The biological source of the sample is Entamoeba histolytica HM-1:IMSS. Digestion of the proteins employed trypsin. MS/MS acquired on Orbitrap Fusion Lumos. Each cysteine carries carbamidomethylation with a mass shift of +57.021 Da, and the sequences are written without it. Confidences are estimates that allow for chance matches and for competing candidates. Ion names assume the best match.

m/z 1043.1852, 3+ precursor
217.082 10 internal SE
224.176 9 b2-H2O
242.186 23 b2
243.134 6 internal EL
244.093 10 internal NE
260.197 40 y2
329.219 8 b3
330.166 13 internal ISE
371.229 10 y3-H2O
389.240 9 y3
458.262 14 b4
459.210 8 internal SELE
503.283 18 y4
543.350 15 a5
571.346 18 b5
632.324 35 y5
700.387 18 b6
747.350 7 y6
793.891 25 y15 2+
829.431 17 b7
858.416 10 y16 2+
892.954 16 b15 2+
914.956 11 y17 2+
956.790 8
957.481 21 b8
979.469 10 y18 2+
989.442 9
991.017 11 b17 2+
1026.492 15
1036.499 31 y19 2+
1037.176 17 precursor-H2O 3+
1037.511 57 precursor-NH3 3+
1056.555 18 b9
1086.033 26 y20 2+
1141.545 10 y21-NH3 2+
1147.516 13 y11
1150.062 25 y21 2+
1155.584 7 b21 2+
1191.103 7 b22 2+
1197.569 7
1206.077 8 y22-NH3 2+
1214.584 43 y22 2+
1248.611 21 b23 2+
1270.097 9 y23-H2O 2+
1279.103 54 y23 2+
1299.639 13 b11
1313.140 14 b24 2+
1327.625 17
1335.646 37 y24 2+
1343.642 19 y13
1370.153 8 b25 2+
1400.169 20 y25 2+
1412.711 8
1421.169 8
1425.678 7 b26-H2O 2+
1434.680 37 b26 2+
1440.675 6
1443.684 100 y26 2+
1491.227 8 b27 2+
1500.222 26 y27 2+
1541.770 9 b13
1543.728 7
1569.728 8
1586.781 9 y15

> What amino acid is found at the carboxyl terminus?
Lysine [K].

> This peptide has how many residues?
Number of residues: 28.

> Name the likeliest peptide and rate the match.
- KISELEEQVNELESRPVGTGNADENEIK - 99%

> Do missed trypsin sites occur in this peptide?
Yes; the enzyme missed 1, after K1.

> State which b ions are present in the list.
b2, b3, b4, b5, b6, b7, b8, b9, b11, b13, b15, b17, b21, b22, b23, b24, b25, b26 and b27.

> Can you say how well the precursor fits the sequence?
m/z calculated: 1043.1845. Resulting error: +0.7 ppm.

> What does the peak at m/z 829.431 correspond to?
The peak at m/z 829.431 is the ion b7, which here means the first 7 residues (KISELEE), charge 1+.